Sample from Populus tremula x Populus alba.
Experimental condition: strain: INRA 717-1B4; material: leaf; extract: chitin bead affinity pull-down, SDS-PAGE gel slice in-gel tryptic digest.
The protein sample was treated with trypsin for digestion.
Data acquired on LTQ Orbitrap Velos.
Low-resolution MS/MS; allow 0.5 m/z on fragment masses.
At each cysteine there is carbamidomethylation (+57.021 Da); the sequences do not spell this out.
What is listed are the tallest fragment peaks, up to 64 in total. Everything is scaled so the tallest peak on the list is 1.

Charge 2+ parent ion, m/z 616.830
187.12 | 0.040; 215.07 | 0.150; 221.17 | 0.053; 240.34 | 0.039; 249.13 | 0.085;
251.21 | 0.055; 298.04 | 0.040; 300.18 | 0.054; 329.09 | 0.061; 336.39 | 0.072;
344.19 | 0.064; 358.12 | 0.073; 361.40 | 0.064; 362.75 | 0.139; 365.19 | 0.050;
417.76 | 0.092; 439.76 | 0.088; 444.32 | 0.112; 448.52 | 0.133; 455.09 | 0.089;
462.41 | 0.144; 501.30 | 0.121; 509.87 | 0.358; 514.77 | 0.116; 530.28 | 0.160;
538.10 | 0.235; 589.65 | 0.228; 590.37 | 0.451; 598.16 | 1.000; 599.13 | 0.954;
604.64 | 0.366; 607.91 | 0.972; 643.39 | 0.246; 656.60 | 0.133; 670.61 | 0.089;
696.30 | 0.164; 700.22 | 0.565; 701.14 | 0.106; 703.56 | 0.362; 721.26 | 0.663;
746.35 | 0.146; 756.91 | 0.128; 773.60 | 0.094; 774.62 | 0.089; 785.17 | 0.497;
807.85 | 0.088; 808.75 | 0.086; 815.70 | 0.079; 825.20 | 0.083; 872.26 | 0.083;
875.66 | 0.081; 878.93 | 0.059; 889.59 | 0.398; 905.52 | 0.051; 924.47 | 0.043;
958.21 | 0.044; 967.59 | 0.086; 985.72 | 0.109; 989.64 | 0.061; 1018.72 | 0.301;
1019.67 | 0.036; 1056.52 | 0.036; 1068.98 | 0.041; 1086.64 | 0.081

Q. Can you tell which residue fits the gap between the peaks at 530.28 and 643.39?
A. Observed 113.11, residue mass 113.08, matched to leucine or isoleucine (L/I).

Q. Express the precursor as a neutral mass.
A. 1231.645 Da, obtained as 2 × (m/z − 1.00728).

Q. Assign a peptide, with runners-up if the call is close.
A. DVEWLQTITK (prob. 99%)

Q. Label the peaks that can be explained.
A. 187.12 a2; 215.07 b2; 361.40 y3; 444.32 y4-H2O; 462.41 y4; 509.87 y8++; 530.28 b4; 590.37 y5; 607.91 precursor-H2O++; 643.39 b5; 703.56 y6; 889.59 y7; 967.59 b8-H2O; 985.72 b8; 1018.72 y8; 1019.67 y8 isotope; 1086.64 b9

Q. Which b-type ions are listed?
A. b2, b4, b5, b8 and b9.

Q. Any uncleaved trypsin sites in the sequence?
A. There are none.